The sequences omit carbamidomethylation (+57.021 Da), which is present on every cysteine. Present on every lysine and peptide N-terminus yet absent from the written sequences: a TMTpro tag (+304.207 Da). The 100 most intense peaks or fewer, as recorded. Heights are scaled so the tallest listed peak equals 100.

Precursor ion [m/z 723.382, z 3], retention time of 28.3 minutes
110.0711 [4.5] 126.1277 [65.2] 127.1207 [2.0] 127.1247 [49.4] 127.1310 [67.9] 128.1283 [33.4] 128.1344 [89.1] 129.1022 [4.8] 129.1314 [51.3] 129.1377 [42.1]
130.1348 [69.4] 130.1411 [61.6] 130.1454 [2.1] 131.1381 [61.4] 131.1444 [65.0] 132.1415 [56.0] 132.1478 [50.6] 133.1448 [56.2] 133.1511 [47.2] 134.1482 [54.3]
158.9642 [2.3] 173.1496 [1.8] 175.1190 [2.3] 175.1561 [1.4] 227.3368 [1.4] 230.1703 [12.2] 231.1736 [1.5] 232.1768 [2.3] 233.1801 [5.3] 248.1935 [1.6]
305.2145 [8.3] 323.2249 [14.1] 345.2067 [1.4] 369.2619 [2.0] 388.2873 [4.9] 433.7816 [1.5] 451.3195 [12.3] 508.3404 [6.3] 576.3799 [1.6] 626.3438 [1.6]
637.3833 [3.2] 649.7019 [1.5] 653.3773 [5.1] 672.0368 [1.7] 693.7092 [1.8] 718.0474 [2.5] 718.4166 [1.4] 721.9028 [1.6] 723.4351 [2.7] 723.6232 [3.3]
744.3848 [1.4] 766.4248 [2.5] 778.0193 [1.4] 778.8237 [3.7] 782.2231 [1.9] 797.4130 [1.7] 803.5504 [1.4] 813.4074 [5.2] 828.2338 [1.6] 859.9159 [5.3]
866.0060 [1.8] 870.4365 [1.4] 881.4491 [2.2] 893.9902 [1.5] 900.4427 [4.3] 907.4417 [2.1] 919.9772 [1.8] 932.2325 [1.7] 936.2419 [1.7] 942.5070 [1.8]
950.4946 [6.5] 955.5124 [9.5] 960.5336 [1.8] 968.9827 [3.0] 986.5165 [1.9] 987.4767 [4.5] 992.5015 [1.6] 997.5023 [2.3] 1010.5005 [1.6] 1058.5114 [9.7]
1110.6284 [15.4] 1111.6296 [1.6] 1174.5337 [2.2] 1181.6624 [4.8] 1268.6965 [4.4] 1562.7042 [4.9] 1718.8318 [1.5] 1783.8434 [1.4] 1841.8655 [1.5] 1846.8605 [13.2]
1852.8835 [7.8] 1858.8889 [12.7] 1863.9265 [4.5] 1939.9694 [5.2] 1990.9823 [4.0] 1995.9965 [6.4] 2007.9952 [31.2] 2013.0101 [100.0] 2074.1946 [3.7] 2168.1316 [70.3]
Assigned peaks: 451.3195 y1 +K, 653.3773 y3 +SD, 813.4074 y4 +C, 900.4427 y5 +S, 987.4767 y6 +S, 1058.5114 y7 +A, 369.2619 b1^2+ +K, 433.7816 b2^2+ +E, 1110.6284 b4 +ED, 1181.6624 b5 +A, 1268.6965 b6 +S, 626.3438 b6-17^2+, 2168.1316 p, 305.2145 intact tag, 126.1277 reporter ion, 127.1207 reporter ion, 127.1247 reporter ion, 127.1310 reporter ion, 128.1283 reporter ion, 128.1344 reporter ion, 129.1314 reporter ion, 129.1377 reporter ion, 130.1348 reporter ion, 130.1411 reporter ion, 130.1454 reporter ion, 131.1381 reporter ion, 131.1444 reporter ion, 132.1415 reporter ion, 132.1478 reporter ion, 133.1448 reporter ion, 133.1511 reporter ion, 134.1482 reporter ion, 1111.6296 b4 isotope
Candidate: KEEDASSCSDK
Probability correct: 90%
Mods: only the fixed ones
From protein: Zinc finger and BTB domain-containing protein 18 (Zbtb18, Q9JKY3)
Taxon: Rattus norvegicus
Measured neutral mass: 2167.124 Da

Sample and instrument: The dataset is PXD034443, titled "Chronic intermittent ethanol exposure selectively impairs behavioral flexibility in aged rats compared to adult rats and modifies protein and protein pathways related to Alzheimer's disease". Source species: Rattus norvegicus. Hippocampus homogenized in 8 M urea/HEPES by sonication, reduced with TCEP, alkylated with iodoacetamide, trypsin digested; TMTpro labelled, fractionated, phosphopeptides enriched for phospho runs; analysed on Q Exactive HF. Experimental condition: material: hippocampus; time: young adult (8 weeks old at start); tmt mix: ethanol gavage and water gavage rats; fraction: 20. The protein sample was treated with trypsin for digestion. Tandem mass spectra were obtained on Q Exactive HF.